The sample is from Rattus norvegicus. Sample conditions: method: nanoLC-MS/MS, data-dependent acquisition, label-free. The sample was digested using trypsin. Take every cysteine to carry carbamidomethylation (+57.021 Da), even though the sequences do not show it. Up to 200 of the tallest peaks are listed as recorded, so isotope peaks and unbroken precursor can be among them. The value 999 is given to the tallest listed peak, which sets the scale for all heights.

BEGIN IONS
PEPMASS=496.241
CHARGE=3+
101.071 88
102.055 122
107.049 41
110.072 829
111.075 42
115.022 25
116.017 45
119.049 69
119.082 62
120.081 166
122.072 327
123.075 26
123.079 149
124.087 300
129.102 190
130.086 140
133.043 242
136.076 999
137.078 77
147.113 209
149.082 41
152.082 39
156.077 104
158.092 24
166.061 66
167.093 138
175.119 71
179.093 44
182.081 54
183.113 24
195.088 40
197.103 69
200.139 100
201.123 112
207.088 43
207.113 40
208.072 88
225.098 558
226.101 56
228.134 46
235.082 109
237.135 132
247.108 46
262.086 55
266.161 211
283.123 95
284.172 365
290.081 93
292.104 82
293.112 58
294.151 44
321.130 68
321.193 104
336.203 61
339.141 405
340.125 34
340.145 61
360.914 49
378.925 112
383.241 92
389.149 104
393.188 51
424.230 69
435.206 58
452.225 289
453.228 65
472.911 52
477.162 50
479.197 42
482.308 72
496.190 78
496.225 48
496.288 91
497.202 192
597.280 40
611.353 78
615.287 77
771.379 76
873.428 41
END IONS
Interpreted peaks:
147.113: y1
284.172: y2
383.241: y3
482.308: y4
611.353: y5
771.379: y6
225.098: b2
339.141: b3
452.225: b4
615.287: b5
129.102: y1-H2O
130.086: y1-NH3
266.161: y2-H2O
207.088: b2-H2O
321.130: b3-H2O
597.280: b5-H2O
197.103: a2
424.230: a4
200.139: internal-NL-CO
228.134: internal-NL
237.135: internal-VH
262.086: internal-TC
290.081: internal-CE
336.203: internal-VVH
389.149: internal-CEV
102.055: Imm-E
110.072: Imm-H
133.043: Imm-C(cam)
136.076: Imm-Y
111.075: Imm-H M+1
137.078: Imm-Y M+1
226.101: b2 M+1
340.145: b3 M+1
453.228: b4 M+1
Best match: SHNLYTCEVVHK (almost certain, 99%)
Modified residues: only the fixed ones | Formula: C64H99N19O20S | Bonds covered: 10 of 11 | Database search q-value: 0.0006 | Stretches of unproven order: S1-H2